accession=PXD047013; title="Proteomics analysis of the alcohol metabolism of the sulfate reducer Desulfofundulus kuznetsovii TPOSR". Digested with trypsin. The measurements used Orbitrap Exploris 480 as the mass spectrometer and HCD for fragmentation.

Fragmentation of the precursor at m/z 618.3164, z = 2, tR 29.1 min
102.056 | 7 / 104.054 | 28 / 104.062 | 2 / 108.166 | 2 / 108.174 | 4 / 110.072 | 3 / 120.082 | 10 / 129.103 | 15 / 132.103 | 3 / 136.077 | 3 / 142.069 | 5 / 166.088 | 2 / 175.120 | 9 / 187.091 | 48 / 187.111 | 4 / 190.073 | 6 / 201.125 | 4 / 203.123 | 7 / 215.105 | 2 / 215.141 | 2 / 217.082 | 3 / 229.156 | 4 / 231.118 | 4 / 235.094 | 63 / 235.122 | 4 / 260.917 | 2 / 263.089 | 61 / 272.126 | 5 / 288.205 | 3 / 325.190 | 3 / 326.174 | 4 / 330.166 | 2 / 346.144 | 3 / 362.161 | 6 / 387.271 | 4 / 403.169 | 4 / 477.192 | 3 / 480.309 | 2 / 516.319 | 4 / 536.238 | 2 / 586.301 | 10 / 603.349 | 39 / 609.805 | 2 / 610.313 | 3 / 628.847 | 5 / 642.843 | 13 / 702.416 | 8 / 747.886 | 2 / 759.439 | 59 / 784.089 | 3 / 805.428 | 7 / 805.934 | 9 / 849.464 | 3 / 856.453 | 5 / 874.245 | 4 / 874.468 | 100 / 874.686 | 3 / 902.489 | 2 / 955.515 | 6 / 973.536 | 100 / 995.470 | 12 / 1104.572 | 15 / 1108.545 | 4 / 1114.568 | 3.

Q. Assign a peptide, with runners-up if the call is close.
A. MMVDGVSEVLR
Confidence in the match: 99%

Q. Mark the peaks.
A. 102.056 [E immonium]; 104.054 [M immonium]; 175.120 [y1]; 187.111 [internal VS]; 203.123 [internal MV-CO]; 215.105 [internal VD]; 217.082 [internal SE]; 231.118 [internal MV]; 235.094 [a2]; 263.089 [b2]; 272.126 [internal VDG]; 288.205 [y2]; 346.144 [internal MVD]; 362.161 [b3]; 387.271 [y3]; 403.169 [internal MVDG]; 477.192 [b4]; 516.319 [y4]; 603.349 [y5]; 609.805 [prec-NH3 2+]; 702.416 [y6]; 759.439 [y7]; 856.453 [y8-H2O]; 874.468 [y8]; 955.515 [y9-H2O]; 973.536 [y9]; 1104.572 [y10]

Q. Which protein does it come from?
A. Chemotaxis protein CheW (GFC01_04645, A0A6N7INI1, Desulfofundulus thermobenzoicus), residues 92 to 102; it is shared, with other genes numbering 1.